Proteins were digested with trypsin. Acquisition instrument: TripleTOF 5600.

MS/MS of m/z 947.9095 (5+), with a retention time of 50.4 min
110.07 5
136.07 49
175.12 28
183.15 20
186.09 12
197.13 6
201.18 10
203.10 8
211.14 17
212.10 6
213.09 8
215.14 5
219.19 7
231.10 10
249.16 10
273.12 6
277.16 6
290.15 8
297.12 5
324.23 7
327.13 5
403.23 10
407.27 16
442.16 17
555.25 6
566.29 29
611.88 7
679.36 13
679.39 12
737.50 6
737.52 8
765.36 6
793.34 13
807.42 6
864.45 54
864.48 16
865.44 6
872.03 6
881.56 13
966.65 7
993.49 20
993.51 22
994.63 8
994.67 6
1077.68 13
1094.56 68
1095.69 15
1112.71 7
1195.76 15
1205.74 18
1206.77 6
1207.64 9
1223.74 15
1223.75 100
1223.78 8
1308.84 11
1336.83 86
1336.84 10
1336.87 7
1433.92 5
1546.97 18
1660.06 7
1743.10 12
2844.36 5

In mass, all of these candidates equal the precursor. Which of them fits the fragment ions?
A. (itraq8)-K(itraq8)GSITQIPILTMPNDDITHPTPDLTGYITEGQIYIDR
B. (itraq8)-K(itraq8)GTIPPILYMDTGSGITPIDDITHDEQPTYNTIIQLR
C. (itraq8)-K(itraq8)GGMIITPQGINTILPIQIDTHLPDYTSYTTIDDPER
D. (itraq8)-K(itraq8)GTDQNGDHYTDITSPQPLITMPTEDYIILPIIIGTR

A

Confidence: 0.99
Assignments: 110.07 H immonium | 136.07 Y immonium | 175.12 y1+ | 183.15 internal-IP-CO | 186.09 internal-GQ | 197.13 internal-IT-H2O | 203.10 internal-TE-CO | 211.14 internal-IP | 212.10 internal-PN | 213.09 internal-PD | 215.14 internal-IT | 231.10 internal-TE | 249.16 internal-YI-CO | 273.12 y2-NH3+ | 277.16 internal-YI | 290.15 y2+ | 324.23 internal-IPI | 327.13 internal-PND | 403.23 y3+ | 442.16 internal-PNDD | 566.29 y4+ | 679.36 y5+ | 737.52 b1+ | 807.42 y6+ | 864.45 y7+ | 881.56 b3+ | 966.65 a4+ | 993.49 y8+ | 994.67 b4+ | 1077.68 b5-H2O+ | 1094.56 y9+ | 1095.69 b5+ | 1195.76 a6+ | 1205.74 b6-H2O+ | 1207.64 y10+ | 1223.75 b6+ | 1308.84 a7+ | 1336.84 b7+ | 1433.92 b8+ | 1546.97 b9+ | 1660.06 b10+ | 1743.10 b11-H2O+ | 2844.36 y25+